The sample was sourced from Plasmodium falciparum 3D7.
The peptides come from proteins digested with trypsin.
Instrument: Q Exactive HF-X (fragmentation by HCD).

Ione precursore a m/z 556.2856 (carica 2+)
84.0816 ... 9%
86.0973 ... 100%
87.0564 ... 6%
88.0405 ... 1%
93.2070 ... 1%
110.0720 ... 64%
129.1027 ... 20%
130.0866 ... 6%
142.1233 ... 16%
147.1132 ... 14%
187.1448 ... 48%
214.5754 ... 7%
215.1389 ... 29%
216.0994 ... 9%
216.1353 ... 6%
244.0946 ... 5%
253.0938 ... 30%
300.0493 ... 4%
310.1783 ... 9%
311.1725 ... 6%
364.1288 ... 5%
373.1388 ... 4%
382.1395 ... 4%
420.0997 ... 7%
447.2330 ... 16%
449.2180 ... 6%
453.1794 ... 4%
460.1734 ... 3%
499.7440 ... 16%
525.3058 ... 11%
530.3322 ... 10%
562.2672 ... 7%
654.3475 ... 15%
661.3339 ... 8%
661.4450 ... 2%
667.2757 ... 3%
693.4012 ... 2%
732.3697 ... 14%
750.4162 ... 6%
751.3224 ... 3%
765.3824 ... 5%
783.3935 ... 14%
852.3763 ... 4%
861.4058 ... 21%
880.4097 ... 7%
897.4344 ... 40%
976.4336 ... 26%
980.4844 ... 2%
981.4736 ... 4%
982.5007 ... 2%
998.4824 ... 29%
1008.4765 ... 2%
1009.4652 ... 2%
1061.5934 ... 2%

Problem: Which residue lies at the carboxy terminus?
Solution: K, lysine.

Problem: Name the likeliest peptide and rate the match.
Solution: ITNEESKYK, 0.99

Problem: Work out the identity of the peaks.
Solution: 86.10 [imm(L/I)], 187.14 [a2], 897.43 [y7], 998.48 [y8], 215.14 [b2], 129.10 [y1-H2O], 499.74 [y8(2+)], 654.35 [y5], 147.11 [y1], 783.39 [y6], 525.31 [y4], 216.10 [int(TN)], 84.08 [imm(K-NH3)], 310.18 [y2], 880.41 [y7-NH3], 216.14 [int(SK)], 449.22 [y7(2+)], 130.09 [y1-NH3], 311.17 [b3-H2O], 87.06 [imm(N)], 244.09 [int(NE)], 765.38 [y6-H2O], 373.14 [int(NEE)]

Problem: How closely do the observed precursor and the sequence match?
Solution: The computed m/z is 556.2851; the error is therefore +0.8 ppm.